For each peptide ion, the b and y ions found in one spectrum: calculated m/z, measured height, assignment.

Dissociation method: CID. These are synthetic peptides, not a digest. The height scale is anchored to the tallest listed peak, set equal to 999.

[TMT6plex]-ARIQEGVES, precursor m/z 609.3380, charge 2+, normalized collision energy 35
- 235.092	10 = y2
- 349.729	30 = b4^2
- 414.250	160 = b5^2
- 442.761	120 = b6^2
- 457.308	20 = b2
- 492.295	140 = b7^2
- 520.225	10 = y5
- 556.817	999 = b8^2
- 570.393	20 = b3
- 698.451	20 = b4
- 827.494	30 = b5
- 884.515	30 = b6
- 983.584	80 = b7

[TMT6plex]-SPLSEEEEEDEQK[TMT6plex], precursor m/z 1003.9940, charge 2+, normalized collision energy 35
- 317.202	190 = b1
- 376.276	190 = y1
- 414.255	10 = b2
- 503.748	20 = y6^2
- 504.334	290 = y2
- 527.339	170 = b3
- 614.371	130 = b4
- 632.791	60 = y8^2
- 633.377	919 = y3
- 697.312	20 = y9^2
- 743.414	300 = b5
- 748.404	360 = y4
- 845.896	170 = y12^2
- 872.456	340 = b6
- 877.446	330 = y5
- 1001.499	20 = b7
- 1006.489	210 = y6
- 1130.542	290 = b8
- 1135.532	350 = y7
- 1259.584	250 = b9
- 1264.574	330 = y8
- 1374.611	999 = b10
- 1393.617	160 = y9
- 1480.649	350 = y10
- 1503.654	250 = b11
- 1593.733	50 = y11
- 1631.712	150 = b12
- 1690.786	749 = y12

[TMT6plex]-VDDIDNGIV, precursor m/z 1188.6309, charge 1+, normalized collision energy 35
- 444.266	160 = b2
- 559.292	400 = b3
- 672.377	130 = b4
- 787.404	879 = b5
- 901.446	210 = b6
- 958.468	410 = b7
- 1071.552	999 = b8

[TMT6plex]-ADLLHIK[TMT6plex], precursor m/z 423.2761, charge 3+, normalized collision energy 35
- 313.713	879 = y3^2
- 370.255	40 = y4^2
- 376.276	539 = y1
- 390.234	739 = b5^2
- 416.234	190 = b2
- 426.797	30 = y5^2
- 446.776	60 = b6^2
- 489.360	999 = y2
- 529.318	170 = b3
- 626.419	90 = y3
- 642.402	759 = b4
- 779.461	20 = b5

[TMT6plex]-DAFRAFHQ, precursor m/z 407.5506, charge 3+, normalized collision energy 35
- 147.076	20 = y1
- 345.197	100 = b1
- 360.206	30 = b4^2
- 395.724	30 = b5^2
- 416.234	20 = b2
- 431.204	20 = y3
- 438.727	150 = y7^2
- 469.258	260 = b6^2
- 502.241	10 = y4
- 537.788	999 = b7^2

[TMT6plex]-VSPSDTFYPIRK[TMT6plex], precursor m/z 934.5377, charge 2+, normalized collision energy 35
- 329.239	130 = b1
- 376.276	130 = y1
- 416.271	217 = b2
- 577.350	391 = y7^2
- 634.864	87 = y8^2
- 715.382	999 = b5
- 726.906	130 = y10^2
- 742.514	217 = y4
- 746.904	174 = b11^2
- 770.422	261 = y11^2
- 816.430	87 = b6
- 905.577	174 = y5
- 963.498	43 = b7
- 1052.645	43 = y6
- 1126.562	130 = b8
- 1153.693	912 = y7
- 1452.805	348 = y10
- 1492.800	87 = b11
- 1539.837	348 = y11

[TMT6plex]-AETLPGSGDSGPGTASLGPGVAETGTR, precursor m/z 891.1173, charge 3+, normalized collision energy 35
- 301.207	20 = b1
- 333.188	20 = y3
- 395.706	20 = y8^2
- 430.250	40 = b2
- 434.236	120 = y4
- 444.233	50 = y9^2
- 472.743	100 = y10^2
- 531.298	70 = b3
- 563.278	50 = y5
- 608.320	30 = y13^2
- 634.315	300 = y6
- 644.382	799 = b4
- 658.844	50 = y14^2
- 687.355	60 = y15^2
- 733.384	100 = y7
- 735.881	140 = y16^2
- 741.434	60 = b5
- 790.405	30 = y8
- 798.456	170 = b6
- 937.448	50 = y21^2
- 942.509	60 = b8
- 944.480	999 = y10
- 965.959	20 = y22^2
- 1014.485	100 = y23^2
- 1057.536	190 = b9
- 1071.027	30 = y24^2
- 1121.551	30 = y25^2
- 1144.568	270 = b10
- 1186.072	10 = y26^2
- 1201.590	160 = b11
- 1215.633	80 = y13
- 1298.643	20 = b12
- 1316.680	30 = y14
- 1456.712	30 = b14
- 1470.755	10 = y16
- 1527.776	30 = y17
- 1614.808	30 = y18
- 1784.886	10 = b18

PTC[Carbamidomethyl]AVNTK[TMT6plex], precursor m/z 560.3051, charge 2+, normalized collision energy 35
- 199.108	20 = b2
- 345.721	10 = y4^2
- 359.138	120 = b3
- 376.276	400 = y1
- 381.240	10 = y5^2
- 430.175	270 = b4
- 461.255	190 = y6^2
- 477.323	320 = y2
- 511.779	310 = y7^2
- 529.244	919 = b5
- 591.366	999 = y3
- 643.287	100 = b6
- 690.435	440 = y4
- 744.334	50 = b7
- 761.472	230 = y5
- 921.503	150 = y6
- 1022.550	10 = y7

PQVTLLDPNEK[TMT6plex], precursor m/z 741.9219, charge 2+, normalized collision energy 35
- 226.119	40 = b2
- 325.187	100 = b3
- 376.276	370 = y1
- 416.224	30 = y5^2
- 426.235	60 = b4
- 472.766	20 = y6^2
- 505.318	110 = y2
- 529.308	20 = y7^2
- 539.319	110 = b5
- 619.361	70 = y3
- 629.366	70 = y9^2
- 652.403	340 = b6
- 693.396	90 = y10^2
- 716.414	999 = y4
- 767.430	440 = b7
- 831.441	669 = y5
- 864.483	70 = b8
- 944.525	430 = y6
- 978.525	20 = b9
- 1057.609	110 = y7
- 1107.568	120 = b10
- 1158.657	150 = y8
- 1257.725	110 = y9

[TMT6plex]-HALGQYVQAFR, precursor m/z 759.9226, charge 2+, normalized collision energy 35
- 322.187	30 = y2
- 367.229	490 = b1
- 368.719	120 = b5^2
- 393.224	40 = y3
- 438.266	490 = b2
- 450.250	220 = b6^2
- 499.785	70 = b7^2
- 521.283	110 = y4
- 541.293	10 = y9^2
- 551.350	400 = b3
- 563.814	240 = b8^2
- 576.812	10 = y10^2
- 599.333	180 = b9^2
- 608.372	110 = b4
- 620.352	120 = y5
- 672.867	50 = b10^2
- 736.430	270 = b5
- 783.415	180 = y6
- 899.494	200 = b6
- 911.473	130 = y7
- 968.495	949 = y8
- 998.562	270 = b7
- 1081.579	709 = y9
- 1126.621	170 = b8
- 1152.616	999 = y10
- 1197.658	110 = b9
- 1344.726	150 = b10